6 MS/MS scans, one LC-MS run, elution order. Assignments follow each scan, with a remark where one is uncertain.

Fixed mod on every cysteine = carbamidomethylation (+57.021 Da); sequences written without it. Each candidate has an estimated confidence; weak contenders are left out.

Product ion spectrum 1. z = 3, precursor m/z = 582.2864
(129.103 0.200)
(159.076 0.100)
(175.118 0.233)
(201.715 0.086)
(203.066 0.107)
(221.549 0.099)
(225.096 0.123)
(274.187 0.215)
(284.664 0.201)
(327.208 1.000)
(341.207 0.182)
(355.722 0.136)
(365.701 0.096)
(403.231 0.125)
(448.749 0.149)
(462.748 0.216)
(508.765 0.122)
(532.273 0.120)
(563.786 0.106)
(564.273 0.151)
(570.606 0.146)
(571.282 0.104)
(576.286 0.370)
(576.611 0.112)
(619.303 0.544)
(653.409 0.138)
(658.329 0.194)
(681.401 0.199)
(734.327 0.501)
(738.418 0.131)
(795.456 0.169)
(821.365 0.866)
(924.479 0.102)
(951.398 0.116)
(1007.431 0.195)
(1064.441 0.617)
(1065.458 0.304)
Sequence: KREGPIGGESDSEEVR, secure, 99%
Fragment annotation:
ion	m/z
y1	175.118
SD internal	203.066
y2	274.187
b5(2+)	284.664
b6(2+)	341.207
y3	403.231
b9(2+)	462.748
y4	532.273
b11(2+)	563.786
precursor-H2O(3+)	576.286
precursor-NH3(3+)	576.611
y5	619.303
a6	653.409
b6	681.401
y6	734.327
b7	738.418
b8	795.456
y7	821.365
b9	924.479
y9	1007.431
y10	1064.441

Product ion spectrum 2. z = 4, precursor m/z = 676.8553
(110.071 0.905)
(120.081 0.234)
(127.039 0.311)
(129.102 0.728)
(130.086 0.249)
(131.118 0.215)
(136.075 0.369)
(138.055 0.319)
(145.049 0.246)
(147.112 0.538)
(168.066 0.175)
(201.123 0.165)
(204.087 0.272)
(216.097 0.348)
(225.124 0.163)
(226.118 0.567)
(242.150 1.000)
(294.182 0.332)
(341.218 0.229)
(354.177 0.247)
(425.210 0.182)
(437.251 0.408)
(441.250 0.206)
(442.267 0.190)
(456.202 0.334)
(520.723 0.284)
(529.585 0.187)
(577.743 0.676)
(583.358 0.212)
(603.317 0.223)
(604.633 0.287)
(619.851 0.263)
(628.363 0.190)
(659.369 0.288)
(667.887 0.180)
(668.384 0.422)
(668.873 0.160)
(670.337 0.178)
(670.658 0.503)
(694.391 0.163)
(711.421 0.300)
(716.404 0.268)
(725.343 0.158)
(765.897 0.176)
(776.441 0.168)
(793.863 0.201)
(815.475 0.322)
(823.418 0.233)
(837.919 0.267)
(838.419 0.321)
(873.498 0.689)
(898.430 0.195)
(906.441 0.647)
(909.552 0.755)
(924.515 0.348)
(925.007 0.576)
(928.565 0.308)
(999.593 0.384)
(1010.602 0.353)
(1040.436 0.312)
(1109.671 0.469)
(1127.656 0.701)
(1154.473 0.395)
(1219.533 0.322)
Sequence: ILAKYEIDLDTSDHAHLEHISRK, uncertain, 60%
Fragment annotation:
ion	m/z
Imm-H	110.071
y1-H2O	129.102
y1-NH3	130.086
Imm-Y	136.075
y1	147.112
y13(2+)	765.897
y14(2+)	823.418

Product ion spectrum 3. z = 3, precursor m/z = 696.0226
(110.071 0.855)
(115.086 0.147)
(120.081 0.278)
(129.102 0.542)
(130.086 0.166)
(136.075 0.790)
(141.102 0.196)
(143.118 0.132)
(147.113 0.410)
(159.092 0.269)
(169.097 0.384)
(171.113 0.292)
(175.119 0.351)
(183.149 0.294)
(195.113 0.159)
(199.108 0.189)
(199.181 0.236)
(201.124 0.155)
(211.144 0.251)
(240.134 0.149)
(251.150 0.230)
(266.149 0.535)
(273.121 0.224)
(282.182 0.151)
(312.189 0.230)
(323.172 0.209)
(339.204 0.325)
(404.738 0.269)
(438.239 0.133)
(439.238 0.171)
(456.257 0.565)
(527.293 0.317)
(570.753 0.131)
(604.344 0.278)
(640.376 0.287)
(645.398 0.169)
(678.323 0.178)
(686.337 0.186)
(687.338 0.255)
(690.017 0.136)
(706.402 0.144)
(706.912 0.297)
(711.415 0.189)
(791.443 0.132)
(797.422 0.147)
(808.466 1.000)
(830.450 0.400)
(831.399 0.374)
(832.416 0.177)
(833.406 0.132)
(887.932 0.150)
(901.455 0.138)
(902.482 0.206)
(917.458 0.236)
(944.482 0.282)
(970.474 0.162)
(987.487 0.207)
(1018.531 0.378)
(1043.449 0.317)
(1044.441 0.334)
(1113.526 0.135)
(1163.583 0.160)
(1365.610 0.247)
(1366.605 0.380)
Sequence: TPLIDLCDGQAEQAAKVEK, probable, 90%
Fragment annotation:
ion	m/z
y1-H2O	129.102
y1-NH3	130.086
y1	147.113
a2	171.113
b2	199.108
b3	312.189
y6	645.398
precursor-H2O(3+)	690.017
y15(2+)	831.399
y16(2+)	887.932
y8	902.482
y17(2+)	944.482
b18(2+)	970.474
b10	1113.526

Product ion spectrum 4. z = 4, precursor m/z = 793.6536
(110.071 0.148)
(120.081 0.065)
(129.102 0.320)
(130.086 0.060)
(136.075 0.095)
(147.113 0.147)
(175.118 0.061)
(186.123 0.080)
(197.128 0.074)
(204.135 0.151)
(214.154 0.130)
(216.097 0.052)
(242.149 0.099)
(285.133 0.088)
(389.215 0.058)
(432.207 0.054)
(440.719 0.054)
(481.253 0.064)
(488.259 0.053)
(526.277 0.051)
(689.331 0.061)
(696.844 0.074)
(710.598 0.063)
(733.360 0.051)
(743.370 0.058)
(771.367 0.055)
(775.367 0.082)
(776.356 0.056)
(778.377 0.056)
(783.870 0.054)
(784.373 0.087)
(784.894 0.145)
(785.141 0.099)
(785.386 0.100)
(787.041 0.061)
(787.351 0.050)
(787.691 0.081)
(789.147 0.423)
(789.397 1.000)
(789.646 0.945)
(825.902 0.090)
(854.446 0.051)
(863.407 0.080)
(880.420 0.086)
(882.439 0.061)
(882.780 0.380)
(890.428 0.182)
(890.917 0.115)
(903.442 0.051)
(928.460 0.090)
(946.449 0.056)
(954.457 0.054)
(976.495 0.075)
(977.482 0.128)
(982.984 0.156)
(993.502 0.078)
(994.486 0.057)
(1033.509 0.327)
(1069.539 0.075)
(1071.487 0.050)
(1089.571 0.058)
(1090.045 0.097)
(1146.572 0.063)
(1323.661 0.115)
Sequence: QLFHPEQLITGKEDAANNYARGHYTIGK, probable, 90%
Fragment annotation:
ion	m/z
Imm-H	110.071
Imm-F	120.081
y1-H2O	129.102
y1-NH3	130.086
Imm-Y	136.075
y1	147.113
y2-H2O	186.123
y2	204.135
a2	214.154
b2	242.149
FH internal	285.133
b3	389.215
b7-NH3(2+)	432.207
b7(2+)	440.719
b8-H2O(2+)	488.259
b4	526.277
y19(3+)	689.331
precursor-H2O(4+)	789.147
precursor-NH3(4+)	789.397
precursor-NH3(4+)+i	789.646
y15(2+)	825.902
b15(2+)	854.446
b7-NH3	863.407
b7	880.420
y24(3+)	882.780
y16(2+)	890.428
y25(3+)	928.460
y17(2+)	954.457
b8-NH3	976.495
y26(3+)	977.482
y18(2+)	982.984
b8	993.502
y19(2+)	1033.509
b9-NH3	1089.571
y20(2+)	1090.045
y21(2+)	1146.572
y24(2+)	1323.661

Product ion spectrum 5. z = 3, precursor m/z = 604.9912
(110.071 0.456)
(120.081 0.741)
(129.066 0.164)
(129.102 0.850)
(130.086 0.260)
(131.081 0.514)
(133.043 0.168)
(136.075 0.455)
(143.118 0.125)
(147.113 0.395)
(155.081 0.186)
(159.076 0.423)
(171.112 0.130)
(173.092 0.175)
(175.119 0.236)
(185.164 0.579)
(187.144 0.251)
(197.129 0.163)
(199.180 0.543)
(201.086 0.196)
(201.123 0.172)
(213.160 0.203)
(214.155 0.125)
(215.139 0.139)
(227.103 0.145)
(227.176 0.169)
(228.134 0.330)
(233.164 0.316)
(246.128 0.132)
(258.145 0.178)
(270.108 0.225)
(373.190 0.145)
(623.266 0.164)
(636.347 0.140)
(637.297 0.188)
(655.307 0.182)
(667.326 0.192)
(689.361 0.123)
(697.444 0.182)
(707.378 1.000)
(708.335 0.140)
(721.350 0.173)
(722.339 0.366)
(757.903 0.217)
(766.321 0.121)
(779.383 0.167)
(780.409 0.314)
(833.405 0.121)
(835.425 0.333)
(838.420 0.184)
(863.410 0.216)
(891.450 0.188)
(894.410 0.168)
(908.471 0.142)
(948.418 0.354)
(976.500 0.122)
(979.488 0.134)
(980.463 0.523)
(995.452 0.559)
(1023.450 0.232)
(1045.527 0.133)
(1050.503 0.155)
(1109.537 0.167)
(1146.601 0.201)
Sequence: AGVATPGLTEDQLWRAK, probable, 90%
Fragment annotation:
ion	m/z
b2	129.066
y1-H2O	129.102
y1-NH3	130.086
y1	147.113
y2-NH3	201.123
b3	228.134
y12(2+)	707.378
y13(2+)	757.903
y9	1146.601

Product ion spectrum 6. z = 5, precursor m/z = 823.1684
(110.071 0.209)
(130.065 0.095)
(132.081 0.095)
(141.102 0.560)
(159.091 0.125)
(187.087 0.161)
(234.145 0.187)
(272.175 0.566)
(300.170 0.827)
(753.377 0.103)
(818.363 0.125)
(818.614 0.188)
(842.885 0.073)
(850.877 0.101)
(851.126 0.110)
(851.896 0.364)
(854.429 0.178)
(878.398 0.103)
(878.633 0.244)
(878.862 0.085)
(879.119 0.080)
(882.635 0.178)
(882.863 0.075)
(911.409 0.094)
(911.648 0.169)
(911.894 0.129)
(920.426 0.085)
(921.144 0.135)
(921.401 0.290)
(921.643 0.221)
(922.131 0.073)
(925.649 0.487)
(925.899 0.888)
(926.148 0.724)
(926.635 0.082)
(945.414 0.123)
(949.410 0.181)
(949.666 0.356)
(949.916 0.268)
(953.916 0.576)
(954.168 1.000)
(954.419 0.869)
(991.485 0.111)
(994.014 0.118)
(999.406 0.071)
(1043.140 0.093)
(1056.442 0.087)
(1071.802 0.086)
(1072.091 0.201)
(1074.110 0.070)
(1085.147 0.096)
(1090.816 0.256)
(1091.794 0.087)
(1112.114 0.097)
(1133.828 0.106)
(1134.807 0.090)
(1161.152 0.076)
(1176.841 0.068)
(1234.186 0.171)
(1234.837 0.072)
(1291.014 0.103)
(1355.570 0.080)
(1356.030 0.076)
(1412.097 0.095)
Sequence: LWLGDQEGSSTADRWYDEYHPEEDLQHTASDFVSK, probable, 90%
Fragment annotation:
ion	m/z
Imm-H	110.071
Imm-W	159.091
y2	234.145
a2	272.175
b2	300.170
y7	753.377
b15-H2O(2+)	842.885
b15(2+)	851.896
y8	854.429
y16(2+)	920.426
y9	991.485
y27(3+)	1071.802
y28(3+)	1090.816
y29(3+)	1133.828

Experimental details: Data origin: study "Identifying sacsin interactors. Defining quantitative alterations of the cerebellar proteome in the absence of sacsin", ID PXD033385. Organisms in this study: Homo sapiens and Mus musculus. The proteins underwent trypsin digestion. Ion dissociation was performed by HCD.